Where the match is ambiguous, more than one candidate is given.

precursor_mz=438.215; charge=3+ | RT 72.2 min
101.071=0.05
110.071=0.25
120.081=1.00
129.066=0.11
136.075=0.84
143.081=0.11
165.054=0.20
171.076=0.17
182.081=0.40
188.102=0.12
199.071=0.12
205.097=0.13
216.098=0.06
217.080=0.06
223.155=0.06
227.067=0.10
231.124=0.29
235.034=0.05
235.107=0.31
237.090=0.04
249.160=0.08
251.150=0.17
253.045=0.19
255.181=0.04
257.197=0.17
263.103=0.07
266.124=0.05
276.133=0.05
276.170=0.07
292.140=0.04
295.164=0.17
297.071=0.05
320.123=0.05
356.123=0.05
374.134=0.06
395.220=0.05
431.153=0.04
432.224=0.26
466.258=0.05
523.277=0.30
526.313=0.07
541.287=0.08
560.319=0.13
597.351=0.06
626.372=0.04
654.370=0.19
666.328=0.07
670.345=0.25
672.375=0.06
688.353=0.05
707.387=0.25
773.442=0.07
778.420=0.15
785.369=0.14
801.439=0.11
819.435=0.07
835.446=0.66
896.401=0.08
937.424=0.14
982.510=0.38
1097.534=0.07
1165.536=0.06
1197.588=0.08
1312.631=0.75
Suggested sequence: NTDFGAFKHLY
Confidence: high
Molecular formula: C62H85N15O17
Share of listed intensity explained: 65%
Backbone bonds with an ion: 9 of 10
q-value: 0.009
Protein's organism: Homo sapiens
Observed mass: 1311.623 Da
Peak identities: y1 (182.081) | y2 (295.164) | y3 (432.224) | y4 (560.319) | y5 (707.387) | y6 (778.420) | y7 (835.446) | y8 (982.510) | y9 (1097.534) | b2 (216.098) | b2-NH3 (199.071) | a2 (188.102) | parent (1312.631) | int. GA-CO (101.071) | int. GA (129.066) | int. FG (205.097) | int. TD (217.080) | int. HL-CO (223.155) | int. DF-CO (235.107) | int. HL (251.150) | int. DF (263.103) | int. FGA (276.133) | int. FK (276.170) | int. DFG (320.123) | int. FKHL (526.313) | imm(H) (110.071) | imm(F) (120.081) | imm(Y) (136.075)

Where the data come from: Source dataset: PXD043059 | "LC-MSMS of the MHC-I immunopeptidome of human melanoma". In terms of species, the sample is from Homo sapiens. Sample details: extract: MHC class I immunoprecipitated peptides. Enzyme: none (no digestion step). The peptides were measured on orbitrap.